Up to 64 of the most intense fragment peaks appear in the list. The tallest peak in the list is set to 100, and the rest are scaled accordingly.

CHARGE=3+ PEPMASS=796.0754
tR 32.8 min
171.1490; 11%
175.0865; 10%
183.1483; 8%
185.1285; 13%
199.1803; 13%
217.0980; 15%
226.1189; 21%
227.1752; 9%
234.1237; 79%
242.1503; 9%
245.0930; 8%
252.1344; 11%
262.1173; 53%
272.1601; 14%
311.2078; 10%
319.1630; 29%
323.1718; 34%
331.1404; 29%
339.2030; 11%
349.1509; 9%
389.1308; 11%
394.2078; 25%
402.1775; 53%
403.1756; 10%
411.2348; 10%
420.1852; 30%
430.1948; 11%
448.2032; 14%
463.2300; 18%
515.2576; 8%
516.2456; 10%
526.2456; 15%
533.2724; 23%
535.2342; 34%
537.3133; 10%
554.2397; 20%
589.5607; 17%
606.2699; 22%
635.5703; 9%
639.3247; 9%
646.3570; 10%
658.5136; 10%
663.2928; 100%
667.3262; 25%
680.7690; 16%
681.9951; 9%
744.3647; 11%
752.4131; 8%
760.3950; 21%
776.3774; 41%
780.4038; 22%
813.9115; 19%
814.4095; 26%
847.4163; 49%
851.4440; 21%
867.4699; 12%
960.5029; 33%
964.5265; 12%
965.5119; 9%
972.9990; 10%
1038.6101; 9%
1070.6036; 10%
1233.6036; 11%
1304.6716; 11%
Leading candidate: NFSAIINPPQAC[+57.0215]ILAIGASED[+57.0215]K
Probability: 0.70
Measured neutral mass: 2385.204 Da
Explained peaks:
y2 319.1630
y3 448.2032
y4 535.2342
y5 606.2699
y6 663.2928
y7 776.3774
y8 847.4163
y9 960.5029
y11 1233.6036
y12 1304.6716
y15²⁺ 813.9115
b2 262.1173
b3 349.1509
b4 420.1852
b5 533.2724
b6 646.3570
b7 760.3950
y3-H2O 430.1948
b2-NH3 245.0930
b3-H2O 331.1404
b4-H2O 402.1775
b5-H2O 515.2576
b5-NH3 516.2456
a2 234.1237
internal AI 185.1285
internal II-CO 199.1803
internal PQ 226.1189
internal II 227.1752
internal AIG 242.1503
internal SAI 272.1601
internal PPQ 323.1718
internal SED[+57.0215] 389.1308
internal PPQA 394.2078
internal PPQAC[+57.0215] 554.2397
internal PPQAC[+57.0215]I 667.3262
y15²⁺ M+1 814.4095

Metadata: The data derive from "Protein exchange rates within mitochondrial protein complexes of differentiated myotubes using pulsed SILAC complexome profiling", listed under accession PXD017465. Taxonomy: Mus musculus. Experimental condition: strain: C2C12; material: differentiated myotubes, mitochondrial fraction; treatment: pulsed SILAC heavy arginine and lysine; time: 7 hours labelling. Protease: trypsin. Mass spectrometer Q Exactive, fragmentation HCD.